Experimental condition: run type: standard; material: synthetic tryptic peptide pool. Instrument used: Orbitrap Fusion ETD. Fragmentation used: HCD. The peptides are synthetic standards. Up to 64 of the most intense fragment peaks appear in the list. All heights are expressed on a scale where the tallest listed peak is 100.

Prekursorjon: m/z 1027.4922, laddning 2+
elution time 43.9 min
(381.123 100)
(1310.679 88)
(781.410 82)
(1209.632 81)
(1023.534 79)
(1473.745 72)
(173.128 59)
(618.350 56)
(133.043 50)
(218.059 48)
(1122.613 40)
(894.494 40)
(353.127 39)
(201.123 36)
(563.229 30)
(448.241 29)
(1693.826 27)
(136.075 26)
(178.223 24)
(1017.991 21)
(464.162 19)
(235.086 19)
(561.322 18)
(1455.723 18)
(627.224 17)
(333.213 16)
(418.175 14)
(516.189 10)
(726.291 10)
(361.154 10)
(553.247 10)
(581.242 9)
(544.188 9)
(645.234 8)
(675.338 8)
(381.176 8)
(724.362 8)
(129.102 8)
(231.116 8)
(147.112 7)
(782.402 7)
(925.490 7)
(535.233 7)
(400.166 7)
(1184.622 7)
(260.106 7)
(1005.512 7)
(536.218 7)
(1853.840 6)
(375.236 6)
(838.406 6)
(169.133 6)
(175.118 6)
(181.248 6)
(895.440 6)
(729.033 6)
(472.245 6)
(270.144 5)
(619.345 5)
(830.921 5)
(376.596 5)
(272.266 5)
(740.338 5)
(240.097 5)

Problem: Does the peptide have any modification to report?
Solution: Yes, it carries carbamidomethylation on C3.

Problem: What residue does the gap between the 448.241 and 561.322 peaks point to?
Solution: Taking the difference yields 113.081, in agreement with leucine or isoleucine (L/I), residue mass 113.084.

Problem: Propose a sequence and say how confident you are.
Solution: TVC[+57.0215]GYYTSVEIYGLDSVK [99%]

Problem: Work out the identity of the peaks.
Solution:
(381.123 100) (internal C[+57.0215]GY)
(1310.679 88) (y12)
(781.410 82) (y7)
(1209.632 81) (y11)
(1023.534 79) (y9)
(1473.745 72) (y13)
(173.128 59) (a2)
(618.350 56) (y6)
(133.043 50) (immonium C(cam))
(218.059 48) (internal C[+57.0215]G)
(1122.613 40) (y10)
(894.494 40) (y8)
(353.127 39) (?)
(201.123 36) (b2)
(563.229 30) (b5-H2O)
(448.241 29) (y4)
(1693.826 27) (y15)
(136.075 26) (immonium Y)
(178.223 24) (?)
(1017.991 21) (?)
(464.162 19) (?)
(235.086 19) (?)
(561.322 18) (y5)
(1455.723 18) (y13-H2O)
(627.224 17) (?)
(333.213 16) (y3)
(418.175 14) (b4)
(516.189 10) (?)
(726.291 10) (b6-H2O)
(361.154 10) (b3)
(553.247 10) (a5)
(581.242 9) (b5)
(544.188 9) (internal C[+57.0215]GYY)
(645.234 8) (?)
(675.338 8) (?)
(381.176 8) (?)
(724.362 8) (?)
(129.102 8) (y1-H2O)
(231.116 8) (?)
(147.112 7) (y1)
(782.402 7) (y7 isotope)
(925.490 7) (?)
(535.233 7) (?)
(400.166 7) (b4-H2O)
(1184.622 7) (?)
(260.106 7) (internal VC[+57.0215])
(1005.512 7) (y9-H2O)
(536.218 7) (?)
(1853.840 6) (y16)
(375.236 6) (?)
(838.406 6) (y15-H2O++)
(169.133 6) (?)
(175.118 6) (?)
(181.248 6) (?)
(895.440 6) (?)
(729.033 6) (?)
(472.245 6) (?)
(270.144 5) (?)
(619.345 5) (y6 isotope)
(830.921 5) (?)
(376.596 5) (?)
(272.266 5) (?)
(740.338 5) (?)
(240.097 5) (?)